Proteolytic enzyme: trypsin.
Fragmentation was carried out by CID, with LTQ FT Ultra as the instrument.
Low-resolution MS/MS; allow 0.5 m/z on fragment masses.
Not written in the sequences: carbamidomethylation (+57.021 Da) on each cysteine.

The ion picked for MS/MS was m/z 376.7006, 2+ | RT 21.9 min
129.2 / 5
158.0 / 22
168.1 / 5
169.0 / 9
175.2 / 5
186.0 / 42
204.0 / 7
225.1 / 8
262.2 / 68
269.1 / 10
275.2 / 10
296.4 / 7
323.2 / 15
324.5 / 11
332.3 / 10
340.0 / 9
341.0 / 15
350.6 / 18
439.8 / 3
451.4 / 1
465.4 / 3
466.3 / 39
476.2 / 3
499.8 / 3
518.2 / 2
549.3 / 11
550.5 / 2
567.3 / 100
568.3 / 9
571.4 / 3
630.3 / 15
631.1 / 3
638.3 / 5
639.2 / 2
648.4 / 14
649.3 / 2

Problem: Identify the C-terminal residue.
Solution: Lysine, symbol K.

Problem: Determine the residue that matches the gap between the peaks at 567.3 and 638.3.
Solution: gap=71.0; residue=alanine (A); residue mass=71.0

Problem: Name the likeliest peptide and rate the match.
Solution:
- NATVYGK [fairly high]

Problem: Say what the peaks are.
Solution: 204.0 = y2 | 466.3 = y4 | 567.3 = y5 | 638.3 = y6 | 186.0 = b2 | 168.1 = b2-H2O | 169.0 = b2-NH3 | 269.1 = b3-H2O | 158.0 = a2 | 549.3 = b5 or y5-H2O | 568.3 = y5 isotope | 639.2 = y6 isotope

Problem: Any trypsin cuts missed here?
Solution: No site was missed.